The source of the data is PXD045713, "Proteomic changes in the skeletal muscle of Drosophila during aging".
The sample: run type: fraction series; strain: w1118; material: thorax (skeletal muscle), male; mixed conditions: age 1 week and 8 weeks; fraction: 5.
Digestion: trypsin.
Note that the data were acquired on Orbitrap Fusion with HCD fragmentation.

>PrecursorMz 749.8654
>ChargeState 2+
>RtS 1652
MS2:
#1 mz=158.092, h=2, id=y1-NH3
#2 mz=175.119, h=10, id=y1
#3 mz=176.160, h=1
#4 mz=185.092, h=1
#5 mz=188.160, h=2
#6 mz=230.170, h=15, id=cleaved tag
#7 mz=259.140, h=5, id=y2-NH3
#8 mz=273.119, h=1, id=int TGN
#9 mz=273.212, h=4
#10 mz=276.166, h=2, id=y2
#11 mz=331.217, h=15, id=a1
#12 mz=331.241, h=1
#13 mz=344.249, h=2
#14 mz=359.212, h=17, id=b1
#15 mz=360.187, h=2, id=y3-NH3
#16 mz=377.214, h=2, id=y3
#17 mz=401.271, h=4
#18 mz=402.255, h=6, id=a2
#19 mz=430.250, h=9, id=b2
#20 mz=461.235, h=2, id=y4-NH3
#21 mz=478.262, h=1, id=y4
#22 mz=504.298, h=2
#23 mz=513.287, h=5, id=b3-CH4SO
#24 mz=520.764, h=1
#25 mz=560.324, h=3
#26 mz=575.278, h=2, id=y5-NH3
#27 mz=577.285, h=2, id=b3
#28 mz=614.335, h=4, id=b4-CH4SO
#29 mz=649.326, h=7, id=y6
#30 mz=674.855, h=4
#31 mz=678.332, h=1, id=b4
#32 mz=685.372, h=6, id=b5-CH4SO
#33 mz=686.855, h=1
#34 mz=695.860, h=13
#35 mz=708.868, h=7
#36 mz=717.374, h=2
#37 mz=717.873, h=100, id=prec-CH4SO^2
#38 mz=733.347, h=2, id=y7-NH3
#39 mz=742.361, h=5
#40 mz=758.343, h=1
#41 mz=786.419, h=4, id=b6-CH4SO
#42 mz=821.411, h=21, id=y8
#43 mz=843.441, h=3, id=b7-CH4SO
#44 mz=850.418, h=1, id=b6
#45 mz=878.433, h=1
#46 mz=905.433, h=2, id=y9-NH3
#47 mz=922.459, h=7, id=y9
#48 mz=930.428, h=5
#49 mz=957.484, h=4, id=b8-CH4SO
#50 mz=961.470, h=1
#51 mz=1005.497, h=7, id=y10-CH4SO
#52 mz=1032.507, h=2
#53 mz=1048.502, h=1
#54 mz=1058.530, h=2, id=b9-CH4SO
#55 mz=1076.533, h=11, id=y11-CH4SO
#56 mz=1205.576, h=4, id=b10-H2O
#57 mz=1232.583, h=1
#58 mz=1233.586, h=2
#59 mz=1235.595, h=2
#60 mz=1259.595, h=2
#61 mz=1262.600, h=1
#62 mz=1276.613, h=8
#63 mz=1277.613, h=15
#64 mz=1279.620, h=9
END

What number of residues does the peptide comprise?
12 residues long.

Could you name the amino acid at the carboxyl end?
Arginine, i.e. R.

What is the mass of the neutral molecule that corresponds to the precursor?
By the relation M = (m/z − 1.00728) × 2, M is 1497.716 Da.

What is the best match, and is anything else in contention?
(+229.16)-EAM(+15.99)TATGNTTTR (good, 90%)

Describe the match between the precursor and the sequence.
Against the calculated m/z of 749.8721, the error is -8.9 ppm.